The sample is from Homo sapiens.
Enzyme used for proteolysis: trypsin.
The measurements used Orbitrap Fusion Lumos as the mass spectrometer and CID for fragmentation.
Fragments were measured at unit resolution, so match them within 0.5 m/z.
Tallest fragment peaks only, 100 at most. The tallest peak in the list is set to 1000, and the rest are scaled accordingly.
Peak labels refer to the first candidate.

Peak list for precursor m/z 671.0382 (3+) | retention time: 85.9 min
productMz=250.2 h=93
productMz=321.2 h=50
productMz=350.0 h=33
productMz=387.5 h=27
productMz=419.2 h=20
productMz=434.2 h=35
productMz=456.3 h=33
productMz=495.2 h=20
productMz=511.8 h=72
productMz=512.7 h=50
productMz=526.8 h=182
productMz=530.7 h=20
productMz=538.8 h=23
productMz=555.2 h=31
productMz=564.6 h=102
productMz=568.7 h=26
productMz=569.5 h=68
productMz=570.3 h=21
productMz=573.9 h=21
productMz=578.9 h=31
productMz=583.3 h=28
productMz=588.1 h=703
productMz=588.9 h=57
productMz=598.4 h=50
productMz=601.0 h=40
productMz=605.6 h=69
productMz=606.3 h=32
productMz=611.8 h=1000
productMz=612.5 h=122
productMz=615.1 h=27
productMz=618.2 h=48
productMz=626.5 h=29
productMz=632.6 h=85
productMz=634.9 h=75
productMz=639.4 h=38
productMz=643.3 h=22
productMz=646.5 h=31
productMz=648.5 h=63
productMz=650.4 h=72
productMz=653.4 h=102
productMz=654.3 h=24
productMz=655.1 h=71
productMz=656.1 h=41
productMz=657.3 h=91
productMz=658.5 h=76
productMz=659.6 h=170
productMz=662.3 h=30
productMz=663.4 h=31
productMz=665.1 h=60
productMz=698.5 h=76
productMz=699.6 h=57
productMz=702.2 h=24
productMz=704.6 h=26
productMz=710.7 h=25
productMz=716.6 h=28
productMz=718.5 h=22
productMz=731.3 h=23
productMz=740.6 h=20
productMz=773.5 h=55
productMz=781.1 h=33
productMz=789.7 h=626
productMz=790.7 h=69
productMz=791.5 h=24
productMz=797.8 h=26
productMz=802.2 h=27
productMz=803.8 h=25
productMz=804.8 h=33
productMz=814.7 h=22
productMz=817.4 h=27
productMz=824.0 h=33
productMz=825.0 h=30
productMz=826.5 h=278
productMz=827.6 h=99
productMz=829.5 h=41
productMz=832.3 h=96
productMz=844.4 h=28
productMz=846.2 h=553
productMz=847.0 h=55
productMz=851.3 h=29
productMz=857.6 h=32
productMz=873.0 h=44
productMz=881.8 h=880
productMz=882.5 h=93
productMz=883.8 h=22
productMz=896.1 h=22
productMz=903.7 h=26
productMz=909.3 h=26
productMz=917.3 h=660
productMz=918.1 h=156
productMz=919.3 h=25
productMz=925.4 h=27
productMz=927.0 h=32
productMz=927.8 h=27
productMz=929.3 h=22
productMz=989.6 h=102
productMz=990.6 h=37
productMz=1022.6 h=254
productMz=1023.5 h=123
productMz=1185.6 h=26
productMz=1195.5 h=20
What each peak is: 250.2 = y2 | 321.2 = y3 | 434.2 = y4 | 456.3 = b2 | 511.8 = y9(2+) | 526.8 = b11(3+) | 564.6 = b12(3+) | 569.5 = b3 | 570.3 = b3 isotope | 588.1 = b13(3+) | 611.8 = b14(3+) | 657.3 = y11(2+) | 698.5 = b4 | 789.7 = b11(2+) | 826.5 = b5 | 827.6 = b5 isotope | 846.2 = b12(2+) | 881.8 = b13(2+) | 917.3 = b14(2+) | 925.4 = y8 | 989.6 = b6 | 990.6 = b6 isotope | 1022.6 = y9 | 1023.5 = y9 isotope | 1185.6 = y10
Top hit: [+229.1629]-LLLEQYPTRPHIAAC[+57.0215]
Estimated confidence: 0.99
Close rivals: none
Calculated mass: 2010.0924 Da | Mass error: +0.2 ppm | Share of listed intensity explained: 66% | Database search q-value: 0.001 | Taxon: Homo sapiens